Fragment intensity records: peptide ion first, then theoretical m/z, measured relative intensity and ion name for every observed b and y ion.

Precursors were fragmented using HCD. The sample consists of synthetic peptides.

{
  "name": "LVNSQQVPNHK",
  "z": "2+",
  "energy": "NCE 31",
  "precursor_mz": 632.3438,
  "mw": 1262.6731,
  "msms": [[147.11,18,"y1"],[213.16,37,"b2"],[284.17,16,"y2"],[327.20,15,"b3"],[469.25,10,"y8^2+"],[495.27,100,"y4"],[526.27,33,"y9^2+"],[575.80,8,"y10^2+"],[594.34,25,"y5"],[670.35,9,"b6"],[722.39,18,"y6"],[769.42,6,"b7"],[850.45,12,"y7"],[937.48,24,"y8"],[1051.53,63,"y9"]]
}

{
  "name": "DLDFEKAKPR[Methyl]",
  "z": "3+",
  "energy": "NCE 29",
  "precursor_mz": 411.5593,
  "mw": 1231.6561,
  "msms": [[189.13,6,"y1"],[229.12,8,"b2"],[286.19,14,"y2"],[307.21,9,"y5^2+"],[344.15,3,"b3"],[371.73,9,"y6^2+"],[414.28,11,"y3"],[445.27,33,"y7^2+"],[485.32,27,"y4"],[502.78,100,"y8^2+"],[559.32,13,"y9^2+"],[613.41,16,"y5"],[742.46,8,"y6"]]
}

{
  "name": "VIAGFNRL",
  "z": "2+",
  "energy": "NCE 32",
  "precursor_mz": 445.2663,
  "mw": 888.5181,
  "msms": [[213.16,14,"b2"],[402.25,2,"y3"],[549.31,3,"y4"],[606.34,22,"y5"],[677.37,100,"y6"],[790.46,8,"y7"]]
}

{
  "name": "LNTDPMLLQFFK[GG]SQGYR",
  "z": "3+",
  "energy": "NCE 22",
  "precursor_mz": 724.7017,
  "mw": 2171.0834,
  "msms": [[175.12,5,"y1"],[228.13,36,"b2"],[329.18,5,"b3"],[395.20,3,"y3"],[444.21,15,"b4"],[610.29,10,"y5"],[694.36,9,"y10^2+"],[750.90,4,"y11^2+"],[816.42,5,"y12^2+"],[852.43,6,"y6"],[864.95,100,"y13^2+"],[922.46,28,"y14^2+"],[972.99,78,"y15^2+"],[999.50,6,"y7"],[1030.01,13,"y16^2+"],[1146.57,5,"y8"]]
}

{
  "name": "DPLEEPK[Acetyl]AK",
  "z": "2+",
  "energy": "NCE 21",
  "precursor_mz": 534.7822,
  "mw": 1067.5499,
  "msms": [[147.11,8,"y1"],[213.09,36,"b2"],[218.15,7,"y2"],[326.17,52,"b3"],[388.26,2,"y3"],[428.74,39,"y7^2+"],[455.21,57,"b4"],[477.27,53,"y8^2+"],[485.31,67,"y4"],[584.26,34,"b5"],[614.35,82,"y5"],[743.39,100,"y6"],[851.41,4,"b7"],[856.48,37,"y7"],[922.45,7,"b8"]]
}

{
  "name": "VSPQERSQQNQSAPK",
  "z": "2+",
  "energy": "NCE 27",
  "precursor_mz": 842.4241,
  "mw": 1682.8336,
  "msms": [[147.11,6,"y1"],[187.11,2,"b2"],[244.17,100,"y2"],[315.20,13,"y3"],[402.23,11,"y4"],[530.29,4,"y5"],[541.26,2,"b5"],[572.30,3,"y10^2+"],[641.81,4,"b11^2+"],[644.34,5,"y6"],[685.33,6,"b12^2+"],[697.36,4,"b6"],[720.84,7,"b13^2+"],[749.37,50,"y13^2+"],[769.37,2,"b14^2+"],[772.39,3,"y7"],[784.39,5,"b7"],[792.89,8,"y14^2+"],[900.45,2,"y8"],[912.45,3,"b8"],[987.49,4,"y9"],[1040.51,5,"b9"],[1143.59,2,"y10"],[1154.55,5,"b10"],[1272.63,2,"y11"],[1282.61,8,"b11"],[1369.65,10,"b12"],[1440.68,56,"b13"],[1497.74,2,"y13"]]
}

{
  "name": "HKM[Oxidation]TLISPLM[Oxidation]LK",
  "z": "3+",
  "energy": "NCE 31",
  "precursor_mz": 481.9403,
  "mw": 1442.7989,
  "msms": [[147.11,9,"y1"],[257.63,3,"b4^2+"],[260.20,7,"y2"],[266.16,9,"b2"],[309.19,56,"y5^2+"],[314.17,27,"b5^2+"],[352.70,18,"y6^2+"],[370.71,5,"b6^2+"],[407.23,23,"y3"],[413.20,7,"b3"],[414.23,5,"b7^2+"],[462.75,2,"b8^2+"],[514.24,11,"b4"],[519.29,4,"b9^2+"],[520.32,24,"y4"],[617.37,100,"y5"],[627.33,32,"b5"],[704.40,98,"y6"],[740.41,5,"b6"],[817.49,28,"y7"],[827.44,3,"b7"]]
}

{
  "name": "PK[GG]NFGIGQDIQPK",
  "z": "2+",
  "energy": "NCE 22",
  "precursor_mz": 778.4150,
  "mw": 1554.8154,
  "msms": [[147.11,8,"y1"],[244.17,71,"y2"],[340.20,35,"b2"],[372.22,11,"y3"],[454.24,14,"b3"],[485.31,39,"y4"],[601.31,18,"b4"],[656.84,11,"b11^2+"],[729.89,22,"y12^2+"],[771.41,39,"b6"],[785.42,52,"y7"],[955.52,29,"y9"],[1071.52,41,"b9"],[1102.59,23,"y10"],[1184.61,22,"b10"],[1216.63,67,"y11"],[1312.66,100,"b11"]]
}